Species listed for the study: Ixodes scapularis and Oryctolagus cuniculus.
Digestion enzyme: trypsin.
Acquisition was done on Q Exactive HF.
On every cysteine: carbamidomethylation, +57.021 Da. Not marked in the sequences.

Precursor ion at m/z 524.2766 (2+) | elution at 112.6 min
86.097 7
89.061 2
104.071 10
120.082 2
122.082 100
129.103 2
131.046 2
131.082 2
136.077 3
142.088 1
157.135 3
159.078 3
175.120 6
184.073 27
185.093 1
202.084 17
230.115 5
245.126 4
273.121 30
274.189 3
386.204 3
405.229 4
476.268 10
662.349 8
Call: [+43.0058]-SAALWAMVR
ID confidence: fairly confident, 90%
Formula: C46H74N14O12S
Monoisotopic mass: 1046.5331 Da
Cleavages seen: 8 of 8
Neutral mass: 1046.539 Da
Ion assignments:
86.097 7 imm L/I
89.061 2 ?
104.071 10 ?
120.082 2 ?
122.082 100 ?
129.103 2 ?
131.046 2 b1
131.082 2 ?
136.077 3 ?
142.088 1 ?
157.135 3 ?
159.078 3 ?
175.120 6 y1
184.073 27 b2-18
185.093 1 ?
202.084 17 b2
230.115 5 ?
245.126 4 a3
273.121 30 b3
274.189 3 y2
386.204 3 b4
405.229 4 y3
476.268 10 y4
662.349 8 y5